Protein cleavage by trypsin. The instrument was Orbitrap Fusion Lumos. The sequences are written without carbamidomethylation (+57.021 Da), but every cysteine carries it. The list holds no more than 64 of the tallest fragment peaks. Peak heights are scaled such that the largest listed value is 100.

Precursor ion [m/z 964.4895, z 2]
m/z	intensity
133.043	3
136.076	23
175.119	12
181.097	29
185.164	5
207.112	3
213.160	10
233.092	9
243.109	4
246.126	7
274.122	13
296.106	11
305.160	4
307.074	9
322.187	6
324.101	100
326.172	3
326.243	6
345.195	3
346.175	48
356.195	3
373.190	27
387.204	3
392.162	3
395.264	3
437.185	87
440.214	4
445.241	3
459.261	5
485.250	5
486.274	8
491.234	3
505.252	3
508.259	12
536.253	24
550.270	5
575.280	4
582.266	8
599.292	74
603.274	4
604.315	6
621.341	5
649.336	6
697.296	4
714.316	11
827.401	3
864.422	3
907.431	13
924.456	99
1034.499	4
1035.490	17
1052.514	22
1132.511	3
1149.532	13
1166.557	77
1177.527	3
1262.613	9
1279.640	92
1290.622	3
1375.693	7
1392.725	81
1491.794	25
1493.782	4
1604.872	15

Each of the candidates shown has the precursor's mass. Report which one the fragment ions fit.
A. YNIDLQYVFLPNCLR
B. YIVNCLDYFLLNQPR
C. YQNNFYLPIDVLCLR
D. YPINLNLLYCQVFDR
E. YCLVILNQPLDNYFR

Option E, YCLVILNQPLDNYFR. Matching b and y ions: 1 for A, 1 for B, 1 for C, 3 for D and 17 for E.

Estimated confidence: 99%
Fragment matches: b(2) = 324.101 | y(7) = 924.456 | y(10) = 1279.640 | b(3) = 437.185 | y(11) = 1392.725 | y(9) = 1166.557 | y(4) = 599.292 | internal CLV = 373.190 | y(12) = 1491.794 | b(4) = 536.253 | Y immonium = 136.076 | y(8) = 1052.514 | y(8)-NH3 = 1035.490 | y(13) = 1604.872 | internal CL = 274.122 | y(7)-NH3 = 907.431 | y(9)-NH3 = 1149.532 | y(1) = 175.119 | a(4) = 508.259 | y(5) = 714.316 | a(2) = 296.106 | internal LV = 213.160 | y(10)-NH3 = 1262.613 | internal CLVI = 486.274 | y(4)-NH3 = 582.266 | internal CL-CO = 246.126 | y(11)-NH3 = 1375.693 | y(2) = 322.187 | internal LVI = 326.243 | b(5) = 649.336 | y(3) = 485.250 | internal LV-CO = 185.164 | a(5) = 621.341 | y(8)-H2O = 1034.499 | internal PLDN = 440.214 | internal NQ = 243.109 | y(5)-NH3 = 697.296 | internal PLDNY = 603.274 | y(2)-NH3 = 305.160 | internal PLD = 326.172 | C(cam) immonium = 133.043 | y(6) = 827.401 | internal LNQ = 356.195